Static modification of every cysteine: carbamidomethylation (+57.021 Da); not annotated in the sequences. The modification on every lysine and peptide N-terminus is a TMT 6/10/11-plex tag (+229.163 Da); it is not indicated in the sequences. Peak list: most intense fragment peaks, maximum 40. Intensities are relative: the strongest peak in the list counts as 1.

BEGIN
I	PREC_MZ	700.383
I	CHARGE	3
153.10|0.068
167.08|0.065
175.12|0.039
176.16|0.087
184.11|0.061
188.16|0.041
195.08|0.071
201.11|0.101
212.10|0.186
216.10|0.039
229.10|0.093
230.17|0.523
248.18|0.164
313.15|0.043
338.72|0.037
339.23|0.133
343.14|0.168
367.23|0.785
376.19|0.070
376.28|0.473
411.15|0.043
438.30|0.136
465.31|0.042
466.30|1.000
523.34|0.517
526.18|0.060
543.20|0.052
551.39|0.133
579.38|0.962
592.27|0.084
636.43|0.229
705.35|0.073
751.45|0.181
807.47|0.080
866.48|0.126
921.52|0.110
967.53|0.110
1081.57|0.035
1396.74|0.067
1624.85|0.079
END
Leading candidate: HVIPMNPNTDDLFK (99%)
Modified residues: only the fixed ones
Elemental formula: C89[13C]8H153N21[15N]2O26S
Calculated mass: 2098.1287 Da
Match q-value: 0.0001
Measured neutral mass: 2098.127 Da
Order not fixed by the main ion series: none
Matched peaks:
- int. NP-CO, 184.11
- int. PM-CO, 201.11
- int. NP, 212.10
- int. NT, 216.10
- int. PM, 229.10
- whole tag, 230.17
- int. PNT, 313.15
- b4^2, 338.72
- a1, 339.23
- int. PMN, 343.14
- b1, 367.23
- y1, 376.28
- a2, 438.30
- b2, 466.30
- y2, 523.34
- int. PNTDD, 543.20
- a3, 551.39
- b3, 579.38
- y3, 636.43
- y4, 751.45
- b5, 807.47
- y5, 866.48
- b6, 921.52
- y6, 967.53
- y7, 1081.57

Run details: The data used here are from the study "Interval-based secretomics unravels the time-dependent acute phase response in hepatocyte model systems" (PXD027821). Source organism: Homo sapiens. Sample details: material: secretome (cell culture supernatant). Peptides were generated by digestion with trypsin. The peptides were measured on Q Exactive.